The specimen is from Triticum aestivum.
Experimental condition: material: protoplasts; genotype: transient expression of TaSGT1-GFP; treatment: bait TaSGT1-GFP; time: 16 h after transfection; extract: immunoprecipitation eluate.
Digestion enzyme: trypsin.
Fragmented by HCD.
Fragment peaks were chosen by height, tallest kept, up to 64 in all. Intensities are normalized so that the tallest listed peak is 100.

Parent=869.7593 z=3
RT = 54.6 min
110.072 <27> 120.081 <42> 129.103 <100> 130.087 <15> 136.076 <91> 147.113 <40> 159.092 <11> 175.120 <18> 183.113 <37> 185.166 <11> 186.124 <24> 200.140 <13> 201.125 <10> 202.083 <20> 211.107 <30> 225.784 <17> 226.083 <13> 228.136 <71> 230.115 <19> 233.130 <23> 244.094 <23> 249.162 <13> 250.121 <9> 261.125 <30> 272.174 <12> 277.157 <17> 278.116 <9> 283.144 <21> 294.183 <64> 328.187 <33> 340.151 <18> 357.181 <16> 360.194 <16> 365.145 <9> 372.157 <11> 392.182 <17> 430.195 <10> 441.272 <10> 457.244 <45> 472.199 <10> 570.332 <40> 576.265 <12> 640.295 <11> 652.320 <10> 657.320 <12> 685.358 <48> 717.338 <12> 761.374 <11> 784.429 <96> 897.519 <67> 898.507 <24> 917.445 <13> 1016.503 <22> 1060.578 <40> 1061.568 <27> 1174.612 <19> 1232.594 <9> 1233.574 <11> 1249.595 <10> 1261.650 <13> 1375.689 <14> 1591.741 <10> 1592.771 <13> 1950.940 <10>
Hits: {"LNEDGKPYVTDNSNYIVDLYFK": "99%"}
Modified residues: none; Theoretical neutral mass: 2606.2540 Da; Precursor error: +0.8 ppm; Cleavages seen: 17 of 21; Precursor neutral mass: 2606.256 Da; Order not fixed by the main ion series: L1-N2, G5-K6, P7-Y8, T10-D11
Assigned peaks:
m/z 147.113: y1
m/z 294.183: y2
m/z 457.244: y3
m/z 570.332: y4
m/z 685.358: y5
m/z 784.429: y6
m/z 897.519: y7
m/z 1060.578: y8
m/z 1174.612: y9
m/z 1261.650: y10
m/z 1375.689: y11
m/z 1591.741: y13
m/z 1950.940: y16
m/z 228.136: b2
m/z 357.181: b3
m/z 472.199: b4
m/z 657.320: b6
m/z 917.445: b8
m/z 1016.503: b9
m/z 1232.594: b11
m/z 717.338: b13²⁺
m/z 129.103: y1-H2O
m/z 130.087: y1-NH3
m/z 277.157: y2-NH3
m/z 211.107: b2-NH3
m/z 340.151: b3-NH3
m/z 640.295: b6-NH3
m/z 200.140: a2
m/z 183.113: int VT-H2O
m/z 186.124: int GK
m/z 201.125: int VT
m/z 202.083: int NS
m/z 226.083: int NE-H2O
m/z 233.130: int PY-CO
m/z 244.094: int NE
m/z 250.121: int NY-CO
m/z 261.125: int PY
m/z 278.116: int NY
m/z 328.187: int IVD
m/z 360.194: int PYV
m/z 365.145: int SNY
m/z 392.182: int DLY
m/z 430.195: int EDGK
m/z 441.272: int IVDL
m/z 576.265: int PYVTD
m/z 120.081: immonium F
m/z 136.076: immonium Y